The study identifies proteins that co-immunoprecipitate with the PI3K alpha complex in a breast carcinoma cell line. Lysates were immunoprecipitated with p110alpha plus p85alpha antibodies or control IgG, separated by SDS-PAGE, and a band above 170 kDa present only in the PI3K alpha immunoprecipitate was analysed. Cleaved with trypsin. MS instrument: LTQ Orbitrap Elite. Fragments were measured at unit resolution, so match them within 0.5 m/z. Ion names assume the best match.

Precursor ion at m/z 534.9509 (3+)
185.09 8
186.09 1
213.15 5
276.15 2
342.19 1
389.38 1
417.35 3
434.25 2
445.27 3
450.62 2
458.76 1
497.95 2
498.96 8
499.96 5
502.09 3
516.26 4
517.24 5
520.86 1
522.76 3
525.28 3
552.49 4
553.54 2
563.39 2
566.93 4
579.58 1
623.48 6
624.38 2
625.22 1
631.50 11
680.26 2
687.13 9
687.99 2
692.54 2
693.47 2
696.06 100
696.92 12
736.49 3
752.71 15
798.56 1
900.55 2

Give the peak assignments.
563.39 y5; 692.54 y6; 566.93 y10++; 631.50 y11++; 696.06 y12++; 752.71 y13++; 213.15 b2; 798.56 b7; 687.13 y12-H2O++; 185.09 a2

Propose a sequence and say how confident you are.
VIEEAQKLEDVMAK
Certainty: 99%
Alternative assignments: none in contention

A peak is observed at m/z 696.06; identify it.
Assignment for m/z 696.06: y12++, i.e. the last 12 residues (EEAQKLEDVMAK), charge 2+.

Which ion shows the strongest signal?
m/z 696.06 is y12++: the last 12 residues (EEAQKLEDVMAK), charge 2+.

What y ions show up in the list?
y5, y6, y10, y11, y12 and y13.

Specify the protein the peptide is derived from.
Cortactin-binding protein 2 (CTTNBP2, Q8WZ74), residues 185 to 198.